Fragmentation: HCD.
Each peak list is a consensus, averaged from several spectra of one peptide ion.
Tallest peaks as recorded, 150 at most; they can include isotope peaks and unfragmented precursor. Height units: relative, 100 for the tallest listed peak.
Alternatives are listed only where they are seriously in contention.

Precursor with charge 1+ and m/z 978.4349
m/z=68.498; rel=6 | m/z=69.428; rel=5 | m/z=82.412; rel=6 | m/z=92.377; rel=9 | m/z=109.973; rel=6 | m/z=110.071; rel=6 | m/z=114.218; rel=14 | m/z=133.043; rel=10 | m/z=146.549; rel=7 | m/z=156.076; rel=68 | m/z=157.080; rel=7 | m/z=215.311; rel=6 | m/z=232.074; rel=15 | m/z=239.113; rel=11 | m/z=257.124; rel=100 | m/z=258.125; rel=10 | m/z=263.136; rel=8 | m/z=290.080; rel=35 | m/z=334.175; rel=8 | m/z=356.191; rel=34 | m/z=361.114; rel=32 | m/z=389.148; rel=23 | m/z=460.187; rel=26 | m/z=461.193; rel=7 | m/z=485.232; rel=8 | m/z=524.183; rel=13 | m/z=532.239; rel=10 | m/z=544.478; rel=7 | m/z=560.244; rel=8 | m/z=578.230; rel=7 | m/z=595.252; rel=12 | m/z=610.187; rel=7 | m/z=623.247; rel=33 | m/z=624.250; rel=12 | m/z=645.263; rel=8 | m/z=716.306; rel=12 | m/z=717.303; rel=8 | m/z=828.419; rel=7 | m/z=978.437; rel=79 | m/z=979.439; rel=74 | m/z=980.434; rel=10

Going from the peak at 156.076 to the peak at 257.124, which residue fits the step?
The gap amounts to 101.048; the matching residue is threonine (T) at residue mass 101.048.

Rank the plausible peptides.
VYAC(+57.02)EVTH, almost certain

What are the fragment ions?
imm H at 110.071; imm C(cam) at 133.043; y1 at 156.076; y1 13C at 157.080; int(AC(+57.02)) at 232.074; y2-H2O at 239.113; y2 at 257.124; y2 13C at 258.125; b2 at 263.136; int(C(+57.02)E) at 290.080; b3 at 334.175; y3 at 356.191; int(AC(+57.02)E) at 361.114; int(C(+57.02)EV) at 389.148; int(AC(+57.02)EV) at 460.187; int(AC(+57.02)EV) 13C at 461.193; y4 at 485.232; int(YAC(+57.02)E) at 524.183; a5 at 595.252; b5 at 623.247; b5 13C at 624.250; y5 at 645.263; y6 at 716.306; y6 13C at 717.303; p at 978.437; p 13C at 979.439; p 13C2 at 980.434